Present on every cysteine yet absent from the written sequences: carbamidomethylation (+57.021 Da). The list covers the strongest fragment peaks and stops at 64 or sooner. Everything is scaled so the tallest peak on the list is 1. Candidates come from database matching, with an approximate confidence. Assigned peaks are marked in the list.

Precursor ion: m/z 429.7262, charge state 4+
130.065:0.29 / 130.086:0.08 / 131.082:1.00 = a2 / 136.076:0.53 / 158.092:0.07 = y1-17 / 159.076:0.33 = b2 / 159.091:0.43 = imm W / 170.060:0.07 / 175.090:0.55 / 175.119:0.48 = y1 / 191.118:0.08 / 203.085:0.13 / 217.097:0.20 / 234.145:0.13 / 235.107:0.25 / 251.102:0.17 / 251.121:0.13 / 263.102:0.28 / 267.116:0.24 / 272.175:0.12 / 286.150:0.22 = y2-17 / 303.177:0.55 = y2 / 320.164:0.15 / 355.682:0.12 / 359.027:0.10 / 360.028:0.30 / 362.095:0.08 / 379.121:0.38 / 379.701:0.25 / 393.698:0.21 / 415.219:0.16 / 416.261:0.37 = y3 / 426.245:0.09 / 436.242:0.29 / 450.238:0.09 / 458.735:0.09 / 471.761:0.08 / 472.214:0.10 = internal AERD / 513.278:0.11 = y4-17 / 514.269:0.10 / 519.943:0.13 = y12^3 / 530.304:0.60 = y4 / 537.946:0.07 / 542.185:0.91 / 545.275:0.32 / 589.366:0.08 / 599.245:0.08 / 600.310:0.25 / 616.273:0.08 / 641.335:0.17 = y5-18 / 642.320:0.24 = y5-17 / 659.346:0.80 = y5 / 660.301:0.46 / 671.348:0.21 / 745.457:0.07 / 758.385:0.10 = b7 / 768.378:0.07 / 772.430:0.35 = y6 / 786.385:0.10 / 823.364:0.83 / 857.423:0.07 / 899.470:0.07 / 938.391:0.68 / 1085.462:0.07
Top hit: SAAERDKWIENLQR
Match probability: 0.99
Modifications: none | Elemental formula: C73H118N24O24 | Monoisotopic mass: 1714.8751 Da | Mass error: +0.4 ppm | Share of listed intensity explained: 37% | Cleavages seen: 8 of 13 | Protein match: Ras/Rap GTPase-activating protein SynGAP (Syngap1, F6SEU4) | Stretches of unproven order: S1-A2, A3-K7

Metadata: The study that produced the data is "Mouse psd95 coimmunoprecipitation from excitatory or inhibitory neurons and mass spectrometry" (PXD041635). Species sampled: Mus musculus. Sample details: genotype: PSD95-GFP knock-in, Cre in vGAT inhibitory neurons; neuron type: inhibitory; extract: GFP nanobody pull-down of PSD95 complexes. Peptides were generated by digestion with trypsin. Precursors were fragmented using HCD; instrument: LTQ.